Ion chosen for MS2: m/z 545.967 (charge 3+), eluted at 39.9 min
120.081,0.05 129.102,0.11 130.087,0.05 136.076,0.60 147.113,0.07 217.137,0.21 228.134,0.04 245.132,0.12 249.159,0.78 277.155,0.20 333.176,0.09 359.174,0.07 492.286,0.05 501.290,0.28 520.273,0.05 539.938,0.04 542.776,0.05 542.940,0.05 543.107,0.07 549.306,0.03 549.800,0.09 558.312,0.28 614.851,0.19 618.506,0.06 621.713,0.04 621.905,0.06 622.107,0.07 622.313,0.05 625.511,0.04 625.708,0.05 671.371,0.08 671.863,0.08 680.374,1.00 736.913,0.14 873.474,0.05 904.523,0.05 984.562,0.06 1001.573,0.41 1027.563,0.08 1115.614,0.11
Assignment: YIMLNPSSRIKGEK, probability 99%
Formula: C72H122N20O21S
Monoisotopic mass: 1634.8814 Da
Matched intensity: 86%
Protein match: DNA topoisomerase 1 (TOP1, P11387)
Order not shown by the fragments: S7-K11, G12-E13
Peak identities: 129.102 = y1-H2O | 130.087 = y1-NH3 | 136.076 = imm. Y | 147.113 = y1 | 217.137 = int. IM-CO | 228.134 = int. LN | 245.132 = int. IM | 249.159 = a2 | 277.155 = b2 | 333.176 = y3 | 359.174 = int. MLN | 492.286 = y9-H2O++ | 501.290 = y9++ | 549.306 = y10-H2O++ | 549.800 = y10-NH3++ | 558.312 = y10++ | 614.851 = y11++ | 671.371 = y12-H2O++ | 671.863 = b12-H2O++ | 680.374 = y12++ | 736.913 = y13++ | 904.523 = y8 | 1001.573 = y9 | 1115.614 = y10

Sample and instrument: The sample is from Homo sapiens. Recorded for this sample: strain: U2OS; treatment: hydroxyurea; time: 2 h; extract: His10-SUMO-2 conjugate purification (denaturing). The enzyme used for digestion was trypsin. Fragmentation: HCD.